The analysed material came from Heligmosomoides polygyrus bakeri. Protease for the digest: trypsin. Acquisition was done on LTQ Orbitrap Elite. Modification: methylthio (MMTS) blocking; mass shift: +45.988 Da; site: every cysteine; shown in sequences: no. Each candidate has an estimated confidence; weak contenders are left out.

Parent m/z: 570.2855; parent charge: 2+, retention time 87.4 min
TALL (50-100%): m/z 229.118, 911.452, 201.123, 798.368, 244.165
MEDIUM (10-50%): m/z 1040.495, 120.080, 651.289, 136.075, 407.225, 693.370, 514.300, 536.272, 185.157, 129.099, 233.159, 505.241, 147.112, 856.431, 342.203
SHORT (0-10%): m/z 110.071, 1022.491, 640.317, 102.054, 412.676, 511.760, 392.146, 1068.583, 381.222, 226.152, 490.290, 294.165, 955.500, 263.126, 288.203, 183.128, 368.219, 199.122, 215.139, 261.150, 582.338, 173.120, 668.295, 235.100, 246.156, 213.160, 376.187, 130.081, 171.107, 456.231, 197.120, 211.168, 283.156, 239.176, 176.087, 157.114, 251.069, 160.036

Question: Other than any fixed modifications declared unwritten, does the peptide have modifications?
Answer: Modifications to report: none.

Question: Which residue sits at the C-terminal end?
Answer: Lysine, symbol K.

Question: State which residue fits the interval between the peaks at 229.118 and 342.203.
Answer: It works out to 113.085, which fits leucine or isoleucine (L/I) (residue mass 113.084).

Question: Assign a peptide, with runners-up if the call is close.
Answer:
  VELFDEYPK: 99%

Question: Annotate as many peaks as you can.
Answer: {"102.054": "Imm-E", "120.080": "Imm-F", "136.075": "Imm-Y", "147.112": "y1+", "201.123": "a2+", "229.118": "b2+", "244.165": "y2+", "342.203": "b3+", "376.187": "int. LFD", "392.146": "int. FDE", "407.225": "y3+", "456.231": "y7++", "536.272": "y4+", "798.368": "y6+", "911.452": "y7+", "1022.491": "y8-H2O+", "1040.495": "y8+"}